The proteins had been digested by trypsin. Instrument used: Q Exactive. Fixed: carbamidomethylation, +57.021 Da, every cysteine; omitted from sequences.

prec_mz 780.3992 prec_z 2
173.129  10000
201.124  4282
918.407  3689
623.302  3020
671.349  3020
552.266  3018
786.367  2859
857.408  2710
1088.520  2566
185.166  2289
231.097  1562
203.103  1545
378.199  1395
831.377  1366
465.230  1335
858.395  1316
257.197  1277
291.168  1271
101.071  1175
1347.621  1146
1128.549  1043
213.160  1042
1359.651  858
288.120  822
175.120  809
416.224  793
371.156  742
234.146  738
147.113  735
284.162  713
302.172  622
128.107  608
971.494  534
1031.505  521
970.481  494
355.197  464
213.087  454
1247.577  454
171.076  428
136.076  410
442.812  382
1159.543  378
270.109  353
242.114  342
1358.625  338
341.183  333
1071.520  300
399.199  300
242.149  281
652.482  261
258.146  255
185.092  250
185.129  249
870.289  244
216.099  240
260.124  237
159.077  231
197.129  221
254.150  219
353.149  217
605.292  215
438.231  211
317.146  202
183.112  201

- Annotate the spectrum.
  y1: 175.120
a2: 185.166
b2: 213.160
internal-SAG: 216.099
internal-PSG: 242.114
internal-AGI: 242.149
internal-GIS: 258.146
internal-TSA: 260.124
internal-TSAG: 317.146
y4-NH3: 399.199
y4: 416.224
y7: 671.349
y8: 831.377
y9: 918.407
y10: 1031.505
y11: 1088.520
y12: 1159.543
y14: 1347.621

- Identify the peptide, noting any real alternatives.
    IVTSAGISCPASPSGR (prob. 99%)
Probably co-isolated: TVTEGTLAYASSSGSK, 2+, precursor 779.89. Ions: y1 147.113, b2 201.124, y2 234.146, y3 291.168, b3 302.172, y4 378.199, y5 465.230, y6 552.266, y7 623.302, y8 786.367, y10 970.481, y12 1128.549